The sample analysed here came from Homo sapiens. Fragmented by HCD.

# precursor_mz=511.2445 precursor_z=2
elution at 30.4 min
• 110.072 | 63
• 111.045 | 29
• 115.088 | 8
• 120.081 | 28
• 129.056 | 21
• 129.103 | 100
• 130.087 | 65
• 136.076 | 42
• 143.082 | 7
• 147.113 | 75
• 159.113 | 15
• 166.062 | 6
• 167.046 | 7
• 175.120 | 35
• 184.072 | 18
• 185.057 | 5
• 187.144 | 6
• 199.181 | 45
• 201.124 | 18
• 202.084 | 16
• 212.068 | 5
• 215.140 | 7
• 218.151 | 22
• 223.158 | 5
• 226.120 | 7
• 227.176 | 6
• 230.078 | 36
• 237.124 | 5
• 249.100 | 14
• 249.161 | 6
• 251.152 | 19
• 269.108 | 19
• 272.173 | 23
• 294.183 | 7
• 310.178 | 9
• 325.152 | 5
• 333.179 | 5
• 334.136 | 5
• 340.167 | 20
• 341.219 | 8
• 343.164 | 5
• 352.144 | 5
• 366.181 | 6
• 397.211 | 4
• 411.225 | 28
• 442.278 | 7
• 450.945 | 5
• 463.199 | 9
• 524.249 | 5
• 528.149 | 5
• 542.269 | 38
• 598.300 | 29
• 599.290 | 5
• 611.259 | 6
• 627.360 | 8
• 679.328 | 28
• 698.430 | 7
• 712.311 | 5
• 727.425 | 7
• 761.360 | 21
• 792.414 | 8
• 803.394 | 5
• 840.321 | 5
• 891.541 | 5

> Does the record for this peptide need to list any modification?
No, there is none to report.

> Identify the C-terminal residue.
Lysine, i.e. K.

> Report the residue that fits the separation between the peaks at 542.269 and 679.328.
The spacing of 137.059 matches histidine (H), whose residue mass is 137.059.

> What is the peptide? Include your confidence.
NDLHMTYK - 99%

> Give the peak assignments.
147.113 -> y1 | 310.178 -> y2 | 411.225 -> y3 | 542.269 -> y4 | 679.328 -> y5 | 340.167 -> y5++ | 792.414 -> y6 | 230.078 -> b2 | 343.164 -> b3 | 611.259 -> b5 | 712.311 -> b6 | 129.103 -> y1-H2O | 130.087 -> y1-NH3 | 212.068 -> b2-H2O | 325.152 -> b3-H2O | 463.199 -> b4-NH3 | 202.084 -> a2 | 223.158 -> internal LH-CO | 251.152 -> internal LH | 269.108 -> internal HM | 366.181 -> internal DLH | 110.072 -> H immonium | 136.076 -> Y immonium

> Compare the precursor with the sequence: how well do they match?
Error +4.5 ppm vs. calculated m/z 511.2422.

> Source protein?
DnaJ homolog subfamily A member 2 (DNAJA2, O60884), residues 265 to 272.

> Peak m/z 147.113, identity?
At m/z 147.113 the ion is y1, which denotes the last residue (K), charge 1+.